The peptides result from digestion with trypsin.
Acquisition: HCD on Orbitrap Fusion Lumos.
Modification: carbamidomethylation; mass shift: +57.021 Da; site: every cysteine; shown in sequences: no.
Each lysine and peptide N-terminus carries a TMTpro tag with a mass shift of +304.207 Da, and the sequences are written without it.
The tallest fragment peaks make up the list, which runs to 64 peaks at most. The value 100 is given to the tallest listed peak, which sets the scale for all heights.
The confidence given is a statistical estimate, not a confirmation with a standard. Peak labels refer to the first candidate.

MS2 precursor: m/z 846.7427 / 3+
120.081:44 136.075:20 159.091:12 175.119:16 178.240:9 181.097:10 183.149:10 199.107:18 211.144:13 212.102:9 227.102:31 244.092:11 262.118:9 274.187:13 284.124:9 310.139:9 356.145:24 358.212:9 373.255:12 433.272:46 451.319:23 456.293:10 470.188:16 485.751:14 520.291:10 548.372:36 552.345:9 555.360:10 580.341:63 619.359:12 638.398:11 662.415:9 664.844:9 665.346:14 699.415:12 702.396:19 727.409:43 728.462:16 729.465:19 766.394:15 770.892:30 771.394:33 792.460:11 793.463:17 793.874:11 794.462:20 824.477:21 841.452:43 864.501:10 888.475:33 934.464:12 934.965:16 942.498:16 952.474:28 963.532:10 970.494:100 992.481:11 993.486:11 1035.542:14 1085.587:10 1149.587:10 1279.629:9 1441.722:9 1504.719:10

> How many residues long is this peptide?
The peptide has 17 residues.

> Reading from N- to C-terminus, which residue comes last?
Arginine (R).

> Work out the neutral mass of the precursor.
Using (m/z − 1.00728) × 3, the mass is 2537.206 Da.

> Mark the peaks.
b5 = 970.494, b2 = 580.341, b1 = 433.272, immonium F = 120.081, b3 = 727.409, b4 = 841.452, y7-CH4SO = 888.475, y7 = 952.474, EPE internal = 356.145, y6-CH4SO = 702.396, NEPE internal = 470.188, y1 = 175.119, a5 = 942.498, y6 = 766.394, y8-CH4SO = 1035.542, y2 = 274.187, y5 = 619.359, immonium W = 159.091, y3 = 373.255, a3 = 699.415, y9-CH4SO = 1149.587, y5-CH4SO = 555.360, y12-CH4SO = 1504.719, y4 = 520.291, y4-CH4SO = 456.293, a2 = 552.345

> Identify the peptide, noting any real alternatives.
QFFNEPEENFWM[Oxidation]VM[Oxidation]VVR, probability 0.99